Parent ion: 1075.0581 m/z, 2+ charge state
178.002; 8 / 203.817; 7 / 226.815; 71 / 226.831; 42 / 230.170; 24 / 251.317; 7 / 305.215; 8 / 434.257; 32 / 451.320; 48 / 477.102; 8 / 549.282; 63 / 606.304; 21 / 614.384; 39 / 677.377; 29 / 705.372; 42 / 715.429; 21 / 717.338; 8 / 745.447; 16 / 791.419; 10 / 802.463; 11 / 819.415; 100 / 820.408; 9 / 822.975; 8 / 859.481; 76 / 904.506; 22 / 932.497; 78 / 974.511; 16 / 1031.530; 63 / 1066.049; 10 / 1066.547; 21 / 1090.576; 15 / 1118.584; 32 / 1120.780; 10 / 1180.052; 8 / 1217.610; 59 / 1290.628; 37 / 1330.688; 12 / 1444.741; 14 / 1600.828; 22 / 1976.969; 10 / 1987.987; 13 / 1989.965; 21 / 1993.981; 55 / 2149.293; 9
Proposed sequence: (tmtpro)-EDGVNIWGDGSTYK(tmtpro)
How sure: secure, 99%
PTMs: a TMTpro tag on the N-terminus and a TMTpro tag on K14 | Molecular formula: C83[13C]14H147N19[15N]4O31 | Precursor error: +1.5 ppm | Cleavages seen: 13 of 13 | Residues the ladder does not order: none
What each peak is:
* 305.22 = whole tag
* 434.26 = b1
* 451.32 = y1
* 549.28 = b2
* 606.30 = b3
* 614.38 = y2
* 677.38 = a4
* 705.37 = b4
* 715.43 = y3
* 791.42 = a5
* 802.46 = y4
* 819.42 = b5
* 859.48 = y5
* 904.51 = a6
* 932.50 = b6
* 974.51 = y6
* 1031.53 = y7
* 1066.05 = p-H2O^2
* 1066.55 = p-NH3^2
* 1118.58 = b7
* 1217.61 = y8
* 1290.63 = b9
* 1330.69 = y9
* 1444.74 = y10
* 1600.83 = y12

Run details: Peptides were generated by digestion with trypsin. The spectra were recorded on Orbitrap Fusion Lumos.